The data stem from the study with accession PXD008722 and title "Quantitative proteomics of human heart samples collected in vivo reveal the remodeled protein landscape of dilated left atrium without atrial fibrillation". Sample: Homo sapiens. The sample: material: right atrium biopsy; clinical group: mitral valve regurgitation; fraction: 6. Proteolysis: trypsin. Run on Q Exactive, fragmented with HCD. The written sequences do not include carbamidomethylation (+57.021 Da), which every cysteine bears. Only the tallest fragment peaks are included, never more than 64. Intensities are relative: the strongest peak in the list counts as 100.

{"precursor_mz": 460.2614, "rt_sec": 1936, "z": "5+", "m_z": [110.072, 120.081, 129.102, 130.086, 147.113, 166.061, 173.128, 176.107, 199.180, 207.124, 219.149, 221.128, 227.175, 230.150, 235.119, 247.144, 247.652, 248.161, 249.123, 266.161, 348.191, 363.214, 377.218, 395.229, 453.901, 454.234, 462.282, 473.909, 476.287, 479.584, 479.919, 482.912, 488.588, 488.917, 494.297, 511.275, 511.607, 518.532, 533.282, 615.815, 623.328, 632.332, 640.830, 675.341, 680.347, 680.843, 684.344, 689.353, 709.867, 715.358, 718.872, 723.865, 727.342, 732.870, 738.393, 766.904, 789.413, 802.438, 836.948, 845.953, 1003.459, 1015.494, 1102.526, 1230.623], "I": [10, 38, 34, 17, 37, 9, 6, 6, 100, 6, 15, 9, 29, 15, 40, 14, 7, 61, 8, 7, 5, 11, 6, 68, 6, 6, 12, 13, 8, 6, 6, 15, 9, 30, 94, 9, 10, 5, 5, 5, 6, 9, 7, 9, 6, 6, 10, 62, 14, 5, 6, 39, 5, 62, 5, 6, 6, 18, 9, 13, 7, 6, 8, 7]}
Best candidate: LLPHKVFEGNRPTNSIVFTK, probability 90%
Modifications: none | Formula: C106H169N29O28 | Calculated mass: 2296.2692 Da | Cleavages seen: 7 of 19 | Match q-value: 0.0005 | Source protein: Glucose-6-phosphate isomerase (GPI, P06744) | Protein positions: 462-481 | Observed mass: 2296.271 Da | Order taken from the database: P3-N14
Annotated peaks: immonium H 110.072; immonium F 120.081; y1-H2O 129.102; y1-NH3 130.086; y1 147.113; a2 199.180; int(PH-CO) 207.124; int(VF-CO) 219.149; int(FT-CO) 221.128; b2 227.175; y2-H2O 230.150; int(PH) 235.119; int(VF) 247.144; y4²⁺ 247.652; y2 248.161; int(FT) 249.123; int(HK) 266.161; int(VFT) 348.191; int(PHK) 363.214; y3-H2O 377.218; y3 395.229; int(PHKV) 462.282; y4-H2O 476.287; y4 494.297; int(PHKVFE) 738.393; b14²⁺ 802.438; b15-H2O²⁺ 836.948; b15²⁺ 845.953